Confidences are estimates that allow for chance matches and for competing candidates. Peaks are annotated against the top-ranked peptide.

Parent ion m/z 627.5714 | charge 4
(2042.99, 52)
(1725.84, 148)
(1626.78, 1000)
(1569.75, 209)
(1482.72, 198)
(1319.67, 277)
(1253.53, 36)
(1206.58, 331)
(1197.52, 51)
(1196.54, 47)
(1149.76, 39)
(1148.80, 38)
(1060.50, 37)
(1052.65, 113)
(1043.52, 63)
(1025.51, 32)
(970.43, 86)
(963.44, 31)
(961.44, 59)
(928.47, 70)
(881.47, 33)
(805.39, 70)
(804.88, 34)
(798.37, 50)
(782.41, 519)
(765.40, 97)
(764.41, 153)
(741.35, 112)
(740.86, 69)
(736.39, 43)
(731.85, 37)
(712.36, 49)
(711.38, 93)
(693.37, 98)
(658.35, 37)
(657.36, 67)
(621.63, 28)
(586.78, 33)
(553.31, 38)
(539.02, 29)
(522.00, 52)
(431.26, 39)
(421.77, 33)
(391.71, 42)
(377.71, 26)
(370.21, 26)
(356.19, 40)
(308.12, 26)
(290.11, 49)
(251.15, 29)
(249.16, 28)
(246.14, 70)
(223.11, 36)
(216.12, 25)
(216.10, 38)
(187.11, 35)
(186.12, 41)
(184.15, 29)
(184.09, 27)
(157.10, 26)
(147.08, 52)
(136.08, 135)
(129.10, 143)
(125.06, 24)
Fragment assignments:
int(GV-28): 129.10
imm. Y: 136.08
y1: 147.08
int(GV): 157.10
int(KG): 186.12
int(NT): 216.10
y2: 246.14
int(GSY-18): 290.11
int(GSY): 308.12
b8^2: 356.19
b9^2: 391.71
y4: 431.26
b6: 553.31
y6: 657.36
b8-18: 693.37
b8: 711.38
b9-18: 764.41
b9-17: 765.40
b9: 782.41
y14-18^2: 804.88
y14-17^2: 805.39
b10: 881.47
y8: 928.47
y9-18: 1025.51
y9: 1043.52
y10: 1206.58
y11: 1319.67
y12: 1482.72
y13: 1569.75
y14: 1626.78
y15: 1725.84
Putative peptide: GPKGVNTGAVGSYIYDRDPEGKVQ (almost certain, 99%)
Monoisotopic mass: 2506.2452 Da
Error: +4.5 ppm
Cleavages seen: 14 of 23
From protein: Cysteine-rich protein 2 (CRIP2, P52943)
Location: 184-207
Protein's organism: Homo sapiens
Precursor neutral mass: 2506.256 Da

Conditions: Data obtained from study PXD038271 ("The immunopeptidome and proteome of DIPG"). The sample is from Homo sapiens. Sample details: strain: SU-DIPG35; material: cultured cells; health: diffuse intrinsic pontine glioma; medium: tumor stem medium; extract: HLA-A2 peptide pull-down (BB7.2); method: Q Exactive Plus, nanoLC-MS/MS DDA. No protease digestion was performed before the peptides were measured.